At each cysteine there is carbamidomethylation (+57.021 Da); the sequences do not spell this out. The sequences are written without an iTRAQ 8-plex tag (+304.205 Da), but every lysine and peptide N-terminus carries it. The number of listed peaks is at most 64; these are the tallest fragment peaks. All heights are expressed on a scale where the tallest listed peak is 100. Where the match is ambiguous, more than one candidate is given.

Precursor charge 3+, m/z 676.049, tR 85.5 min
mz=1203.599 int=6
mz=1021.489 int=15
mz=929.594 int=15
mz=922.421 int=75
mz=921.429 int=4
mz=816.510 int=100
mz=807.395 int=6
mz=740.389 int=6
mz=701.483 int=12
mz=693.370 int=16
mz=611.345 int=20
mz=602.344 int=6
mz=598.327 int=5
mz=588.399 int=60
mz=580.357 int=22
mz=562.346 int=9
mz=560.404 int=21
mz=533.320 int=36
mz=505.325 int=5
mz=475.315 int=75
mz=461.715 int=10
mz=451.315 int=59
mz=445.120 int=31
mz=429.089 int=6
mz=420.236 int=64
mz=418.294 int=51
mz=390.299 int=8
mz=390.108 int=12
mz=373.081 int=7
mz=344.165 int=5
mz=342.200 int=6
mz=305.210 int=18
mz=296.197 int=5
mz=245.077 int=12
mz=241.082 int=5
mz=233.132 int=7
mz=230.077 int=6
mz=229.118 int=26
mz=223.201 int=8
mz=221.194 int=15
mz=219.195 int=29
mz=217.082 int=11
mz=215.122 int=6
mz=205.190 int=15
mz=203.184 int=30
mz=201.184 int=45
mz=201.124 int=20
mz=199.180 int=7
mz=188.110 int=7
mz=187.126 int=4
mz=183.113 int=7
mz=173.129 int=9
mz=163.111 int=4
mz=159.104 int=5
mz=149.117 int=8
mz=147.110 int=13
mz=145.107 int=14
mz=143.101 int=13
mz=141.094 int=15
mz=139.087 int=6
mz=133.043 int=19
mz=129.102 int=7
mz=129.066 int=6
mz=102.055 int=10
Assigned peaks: 102.055 imm E | 133.043 imm C(cam) | 305.210 whole tag | 342.200 ILD internal | 390.299 a1 | 418.294 b1 | 451.315 y1 | 475.315 b2 | 560.404 a3 | 588.399 b3 | 611.345 y2 | 701.483 b4 | 740.389 y3 | 816.510 b5 | 929.594 b6
Proposed sequence: LGILDLLDEECK (prob. 99%)
Chemical formula: C75[13C]14H152N20[15N]2O28S | Calculated mass: 2025.1278 Da | Explained intensity: 40% | Neutral mass: 2025.125 Da

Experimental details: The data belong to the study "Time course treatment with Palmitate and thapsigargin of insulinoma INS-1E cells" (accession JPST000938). Species sampled: Rattus rattus. Sample details: material: INS-1E insulinoma cells; strain: INS-1E. Protein digestion was performed with trypsin. Measured on LTQ Orbitrap Velos (HCD).